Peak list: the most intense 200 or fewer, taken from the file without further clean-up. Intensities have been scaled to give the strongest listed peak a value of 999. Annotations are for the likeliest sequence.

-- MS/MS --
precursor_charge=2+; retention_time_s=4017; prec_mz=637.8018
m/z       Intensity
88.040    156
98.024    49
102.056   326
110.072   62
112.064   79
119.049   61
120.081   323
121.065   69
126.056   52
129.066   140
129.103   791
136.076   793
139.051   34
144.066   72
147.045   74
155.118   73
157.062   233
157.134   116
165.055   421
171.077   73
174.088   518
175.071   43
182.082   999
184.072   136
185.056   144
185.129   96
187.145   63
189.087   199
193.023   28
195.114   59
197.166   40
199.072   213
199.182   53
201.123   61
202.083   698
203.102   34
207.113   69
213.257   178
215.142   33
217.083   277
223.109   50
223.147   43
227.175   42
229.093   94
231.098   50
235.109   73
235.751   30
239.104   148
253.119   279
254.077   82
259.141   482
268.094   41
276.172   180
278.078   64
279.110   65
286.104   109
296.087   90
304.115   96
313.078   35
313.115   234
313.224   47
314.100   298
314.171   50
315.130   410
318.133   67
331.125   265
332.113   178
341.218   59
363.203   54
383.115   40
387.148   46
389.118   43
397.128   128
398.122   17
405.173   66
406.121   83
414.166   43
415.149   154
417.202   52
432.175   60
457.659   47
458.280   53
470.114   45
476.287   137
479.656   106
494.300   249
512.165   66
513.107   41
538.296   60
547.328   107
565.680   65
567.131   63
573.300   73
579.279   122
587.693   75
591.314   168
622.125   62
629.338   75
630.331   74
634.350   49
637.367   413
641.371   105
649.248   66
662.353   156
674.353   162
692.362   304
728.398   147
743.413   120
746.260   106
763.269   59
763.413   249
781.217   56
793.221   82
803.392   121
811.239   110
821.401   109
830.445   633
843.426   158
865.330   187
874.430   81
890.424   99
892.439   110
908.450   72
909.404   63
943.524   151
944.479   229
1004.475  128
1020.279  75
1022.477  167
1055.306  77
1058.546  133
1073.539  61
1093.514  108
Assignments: 182.082 [y(1)+ +Y], 253.119 [y(2)+ +A], 494.300 [y(4)+ +KL], 641.371 [y(5)+ +F], 728.398 [y(6)+ +S], 843.426 [y(7)+ +D], 944.479 [y(8)+ +T], 202.083 [b(2)+ +NS], 331.125 [b(3)+ +E], 432.175 [b(4)+ +T], 909.404 [b(8)+], 1022.477 [b(9)+ +L], 1093.514 [b(10)+ +A], 235.109 [y(2)-H2O+], 476.287 [y(4)-H2O+], 184.072 [b(2)-H2O+], 185.056 [b(2)-NH3+], 313.115 [b(3)-H2O+], 314.100 [b(3)-NH3+], 414.166 [b(4)-H2O+], 415.149 [b(4)-NH3+], 1004.475 [b(9)-H2O+], 174.088 [a(2)+], 286.104 [int. TDS-H2O], 304.115 [int. TDS], 313.224 [int. KLA], 318.133 [int. SET], 363.203 [int. SFK], 88.040 [imm. D], 102.056 [imm. E], 120.081 [imm. F], 136.076 [imm. Y]
Rank 1: NSETDSFKLAY
Estimated confidence: confident, 99%
Other possibilities: nothing close
Chemical formula: C56H83N13O21; Calculated monoisotopic mass: 1273.5826 Da; Mass error: +5.0 ppm; Explained intensity: 39%; Backbone bonds with an ion: 9 of 10; From protein: Synergin gamma (SYNRG, Q9UMZ2); Observed mass: 1273.589 Da; Order not fixed by the main ion series: N1-S2

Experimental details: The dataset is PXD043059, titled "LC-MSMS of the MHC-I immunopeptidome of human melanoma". This one is from Homo sapiens. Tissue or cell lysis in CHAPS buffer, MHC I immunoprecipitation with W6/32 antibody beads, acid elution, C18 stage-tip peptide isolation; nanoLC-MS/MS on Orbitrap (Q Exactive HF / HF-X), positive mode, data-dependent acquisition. Sample details: extract: MHC class I immunoprecipitated peptides. The peptides were measured without protease digestion.